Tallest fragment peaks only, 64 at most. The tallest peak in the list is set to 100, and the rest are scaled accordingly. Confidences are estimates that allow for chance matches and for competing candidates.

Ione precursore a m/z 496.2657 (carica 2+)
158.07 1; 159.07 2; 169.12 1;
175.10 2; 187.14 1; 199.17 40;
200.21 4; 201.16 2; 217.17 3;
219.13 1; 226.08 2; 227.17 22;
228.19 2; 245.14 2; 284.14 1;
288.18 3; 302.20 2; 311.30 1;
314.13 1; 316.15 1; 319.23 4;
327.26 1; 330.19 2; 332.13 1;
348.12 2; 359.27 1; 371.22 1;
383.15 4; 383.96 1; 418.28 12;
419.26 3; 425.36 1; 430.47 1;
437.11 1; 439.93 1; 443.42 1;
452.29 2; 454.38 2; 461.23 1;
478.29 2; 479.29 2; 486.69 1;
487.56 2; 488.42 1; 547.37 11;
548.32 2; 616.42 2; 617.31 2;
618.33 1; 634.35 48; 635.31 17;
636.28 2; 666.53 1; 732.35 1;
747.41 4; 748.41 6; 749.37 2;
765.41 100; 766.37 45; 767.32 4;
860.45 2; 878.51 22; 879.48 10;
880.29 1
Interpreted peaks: 319.23 [y3 +SGR], 418.28 [y4 +V], 547.37 [y5 +E], 634.35 [y6 +S], 765.41 [y7 +M], 383.15 [y7++], 878.51 [y8 +L], 227.17 [b2 +IL], 616.42 [y6-H2O], 617.31 [y6-NH3], 747.41 [y7-H2O], 748.41 [y7-NH3], 199.17 [a2], 419.26 [y4 13C], 548.32 [y5 13C], 635.31 [y6 13C], 749.37 [y7-NH3 13C], 766.37 [y7 13C], 879.48 [y8 13C]
Peptide: ILMSEVSGR
Match probability: 99%
Also possible: none found
Modified residues: none | Theoretical neutral mass: 990.5168 Da | Mass error: +0.0 ppm | Bonds covered: 6 of 8 | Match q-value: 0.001 | Precursor neutral mass: 990.517 Da

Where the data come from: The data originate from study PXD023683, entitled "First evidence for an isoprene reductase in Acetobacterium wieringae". Peptides were generated by digestion with trypsin. The instrument in this experiment was Orbitrap Fusion Lumos; ions were fragmented by HCD. Fragment m/z values are accurate only to about 0.5.